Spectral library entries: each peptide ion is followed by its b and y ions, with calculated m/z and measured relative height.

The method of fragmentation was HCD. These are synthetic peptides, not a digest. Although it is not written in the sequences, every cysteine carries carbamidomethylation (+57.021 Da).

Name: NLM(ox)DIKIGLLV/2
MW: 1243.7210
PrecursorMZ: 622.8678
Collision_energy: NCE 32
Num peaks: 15
118.086 53 y1
228.134 78 b2
231.170 100 y2
375.170 38 b3
490.197 67 b4
509.304 11 y9++
565.846 12 y10++
603.281 44 b5
642.455 74 y6
755.539 34 y7
844.460 19 b7
870.566 71 y8
901.481 55 b8
1014.565 61 b9
1017.601 95 y9

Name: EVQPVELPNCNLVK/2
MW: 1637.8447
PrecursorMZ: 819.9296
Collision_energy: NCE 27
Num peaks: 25
147.113 4 y1
229.118 12 b2
246.181 3 y2
357.177 31 b3
359.265 1 y3
422.721 2 y7++
454.230 3 b4
473.308 1 y4
479.263 2 y8++
543.784 1 y9++
553.298 3 b5
593.318 1 y10++
633.339 4 y5
641.845 59 y11++
682.341 4 b6
705.874 11 y12++
747.382 3 y6
795.425 6 b7
844.435 83 y7
957.519 30 y8
1086.561 29 y9
1185.630 6 y10
1282.682 100 y11
1410.741 1 y12
1492.746 1 b13

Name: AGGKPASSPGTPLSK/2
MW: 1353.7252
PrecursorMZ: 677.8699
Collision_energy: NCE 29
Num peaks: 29
129.066 1 b2
147.113 4 y1
186.087 1 b3
234.145 9 y2
314.182 19 b4
347.229 1 y3
411.235 3 b5
444.282 26 y4
456.233 1 b11++
482.272 5 b6
504.759 3 b12++
521.282 6 y11++
545.329 2 y5
561.301 1 b13++
569.304 6 b7
585.330 4 y12++
602.351 1 y6
604.817 1 b14++
613.841 3 y13++
642.351 2 y14++
656.336 8 b8
699.404 19 y7
786.436 6 y8
873.468 9 y9
911.458 11 b11
944.505 5 y10
1041.557 100 y11
1121.595 3 b13
1208.627 1 b14

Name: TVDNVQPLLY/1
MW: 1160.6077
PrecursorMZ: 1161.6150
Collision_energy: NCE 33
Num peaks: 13
182.081 3 y1
201.123 24 b2
295.165 45 y2
316.150 15 b3
408.249 5 y3
430.193 54 b4
505.302 87 y4
529.262 100 b5
633.361 12 y5
657.320 17 b6
754.373 5 b7
867.457 5 b8
980.541 3 b9

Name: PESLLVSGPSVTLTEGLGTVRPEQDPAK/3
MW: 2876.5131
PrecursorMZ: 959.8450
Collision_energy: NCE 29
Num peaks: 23
147.113 14 y1
218.150 7 y2
227.103 42 b2
314.135 65 b3
315.203 100 y3
427.219 50 b4
430.230 6 y4
540.303 55 b5
558.288 9 y5
639.371 30 b6
726.403 11 b7
784.384 14 y7
855.955 5 y16++
906.479 15 y17++
940.485 9 y8
1048.055 28 y20++
1076.566 27 y21++
1120.082 60 y22++
1140.601 10 y10
1169.616 33 y23++
1197.622 12 y11
1226.158 10 y24++
1367.728 13 y13

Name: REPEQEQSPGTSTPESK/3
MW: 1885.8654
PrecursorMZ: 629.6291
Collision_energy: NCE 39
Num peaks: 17
147.113 38 y1
234.145 54 y2
286.151 51 b2
363.187 14 y3
383.204 16 b3
452.225 20 y9++
460.240 100 y4
512.246 67 b4
561.288 21 y5
640.305 85 b5
648.320 24 y6
769.348 60 b6
806.389 48 y8
897.406 22 b7
903.442 77 y9
984.438 28 b8
990.474 23 y10

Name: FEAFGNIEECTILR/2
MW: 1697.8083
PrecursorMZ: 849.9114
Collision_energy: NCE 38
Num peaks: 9
175.119 100 y1
277.118 61 b2
288.203 31 y2
348.155 60 b3
401.287 16 y3
502.335 16 y4
662.365 46 y5
791.408 43 y6
920.451 35 y7

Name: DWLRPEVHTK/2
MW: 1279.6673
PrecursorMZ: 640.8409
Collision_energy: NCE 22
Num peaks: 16
147.113 11 y1
248.160 41 y2
302.114 5 b2
385.219 12 y3
484.288 27 y4
490.288 4 y8++
517.264 28 b8++
567.788 70 b9++
571.299 12 b4
583.327 100 y9++
710.383 10 y6
797.394 31 b6
896.462 17 b7
979.568 2 y8
1033.521 35 b8
1134.569 7 b9